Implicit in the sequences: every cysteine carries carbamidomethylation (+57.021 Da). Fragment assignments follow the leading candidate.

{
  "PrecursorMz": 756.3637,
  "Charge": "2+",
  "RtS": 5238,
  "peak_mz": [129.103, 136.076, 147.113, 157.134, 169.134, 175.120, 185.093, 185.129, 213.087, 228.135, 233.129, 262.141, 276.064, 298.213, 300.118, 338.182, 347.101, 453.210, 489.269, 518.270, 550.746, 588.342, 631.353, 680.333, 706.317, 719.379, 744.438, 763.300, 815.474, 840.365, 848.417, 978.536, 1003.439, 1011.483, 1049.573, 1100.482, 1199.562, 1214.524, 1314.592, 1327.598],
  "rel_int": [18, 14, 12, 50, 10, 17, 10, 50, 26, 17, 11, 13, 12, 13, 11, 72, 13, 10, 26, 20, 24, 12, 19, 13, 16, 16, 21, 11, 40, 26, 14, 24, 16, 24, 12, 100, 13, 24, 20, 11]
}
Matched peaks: y1 (175.120) | y2 (338.182) | y3 (453.210) | y5 (680.333) | y6 (840.365) | y7 (1003.439) | y8 (1100.482) | y8^2 (550.746) | y9 (1214.524) | y10 (1327.598) | b2 (185.129) | b3 (298.213) | a2 (157.134) | LN internal (228.135) | imm Y (136.076)
Sequence: AILNPYCQVDYR (probable, 90%)
PTMs: only the fixed ones
Precursor error: -7.3 ppm
Backbone bonds with an ion: 9 of 11
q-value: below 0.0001
Residues the ladder does not order: A1-I2, Q8-V9
Probably co-isolated: VPDSTYEMVGGLDK [z=2] - y1 (147.113) | y2 (262.141) | y5 (489.269) | y7 (719.379) | y8 (848.417) | y9 (1011.483) | y11 (1199.562) | y12 (1314.592)

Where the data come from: The sample originates from Dreissena rostriformis bugensis. Conditions of this sample: material: digestive gland. Digestion of the proteins employed trypsin. The peptides were measured on Q Exactive HF-X.